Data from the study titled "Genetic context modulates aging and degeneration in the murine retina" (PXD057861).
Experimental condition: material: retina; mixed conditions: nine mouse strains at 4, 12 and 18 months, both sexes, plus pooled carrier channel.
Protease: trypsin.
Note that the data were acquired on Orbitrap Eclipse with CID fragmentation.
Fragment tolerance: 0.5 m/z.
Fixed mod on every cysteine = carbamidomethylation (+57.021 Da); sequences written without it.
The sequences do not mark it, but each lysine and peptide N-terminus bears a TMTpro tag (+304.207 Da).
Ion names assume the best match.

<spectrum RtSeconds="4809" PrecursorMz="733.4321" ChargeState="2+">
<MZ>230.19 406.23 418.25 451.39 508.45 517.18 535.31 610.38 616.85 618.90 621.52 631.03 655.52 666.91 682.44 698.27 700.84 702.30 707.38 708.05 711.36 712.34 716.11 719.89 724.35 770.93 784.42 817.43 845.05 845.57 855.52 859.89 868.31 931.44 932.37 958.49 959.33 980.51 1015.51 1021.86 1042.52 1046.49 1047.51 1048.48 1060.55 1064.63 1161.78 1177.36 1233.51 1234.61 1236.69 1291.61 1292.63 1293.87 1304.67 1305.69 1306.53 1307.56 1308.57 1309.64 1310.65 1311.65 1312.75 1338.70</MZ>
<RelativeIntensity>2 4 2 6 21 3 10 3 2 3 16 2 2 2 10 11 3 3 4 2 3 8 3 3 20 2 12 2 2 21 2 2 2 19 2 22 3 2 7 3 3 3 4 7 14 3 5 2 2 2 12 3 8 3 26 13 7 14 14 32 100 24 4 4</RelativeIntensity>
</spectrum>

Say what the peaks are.
451.39 y1, 508.45 y2, 621.52 y3, 784.42 y4, 931.44 y5, 1060.55 y6, 406.23 b1, 535.31 b2, 682.44 b3, 845.57 b4, 958.49 b5, 1015.51 b6, 1042.52 y6-H2O, 517.18 b2-H2O, 817.43 a4, 724.35 parent-H2O 2+, 932.37 y5 M+1, 959.33 b5 M+1

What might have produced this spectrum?
TEFYLGK
Chance of being right: 99%
Also possible: -